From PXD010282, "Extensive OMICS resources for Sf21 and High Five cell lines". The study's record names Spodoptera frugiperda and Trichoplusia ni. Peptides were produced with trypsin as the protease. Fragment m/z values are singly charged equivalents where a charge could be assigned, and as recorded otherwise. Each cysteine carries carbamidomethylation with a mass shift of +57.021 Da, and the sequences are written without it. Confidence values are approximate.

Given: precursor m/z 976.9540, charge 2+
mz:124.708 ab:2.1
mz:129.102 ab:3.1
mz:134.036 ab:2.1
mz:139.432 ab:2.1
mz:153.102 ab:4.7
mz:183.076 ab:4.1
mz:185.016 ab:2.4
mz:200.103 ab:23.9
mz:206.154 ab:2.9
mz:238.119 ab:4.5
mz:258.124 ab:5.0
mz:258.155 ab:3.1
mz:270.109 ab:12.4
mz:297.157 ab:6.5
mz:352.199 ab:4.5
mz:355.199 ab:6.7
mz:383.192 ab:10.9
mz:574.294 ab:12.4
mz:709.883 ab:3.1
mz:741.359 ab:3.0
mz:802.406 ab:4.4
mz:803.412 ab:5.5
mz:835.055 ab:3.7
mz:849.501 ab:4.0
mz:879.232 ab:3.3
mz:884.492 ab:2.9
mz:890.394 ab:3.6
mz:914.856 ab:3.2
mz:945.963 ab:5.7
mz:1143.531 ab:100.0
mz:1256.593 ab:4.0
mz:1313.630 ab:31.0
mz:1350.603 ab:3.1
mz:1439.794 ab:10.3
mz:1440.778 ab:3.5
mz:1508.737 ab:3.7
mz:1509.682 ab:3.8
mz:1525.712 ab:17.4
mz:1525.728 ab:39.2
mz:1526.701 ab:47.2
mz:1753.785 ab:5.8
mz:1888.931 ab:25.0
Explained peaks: {"183.076": "b2-NH3", "200.103": "b2", "270.109": "int PDG", "297.157": "b3", "383.192": "int PDGL", "574.294": "y5", "802.406": "y7", "1143.531": "y10", "1313.630": "y12", "1525.712": "y14"}
First choice: AQPMPDGLPEDIDEGRVN
Certainty: 0.90
Other contenders: -
Mods: none | Calculated monoisotopic mass: 1951.8946 Da | Precursor error: -0.6 ppm | Matched intensity: 50% | Bond coverage: 7 of 17 | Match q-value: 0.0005 | Specificity: one end was not made by the enzyme | Order not shown by the fragments: A1-Q2, P5-D6, G7-L8, P9-D11, I12-D13, E14-N18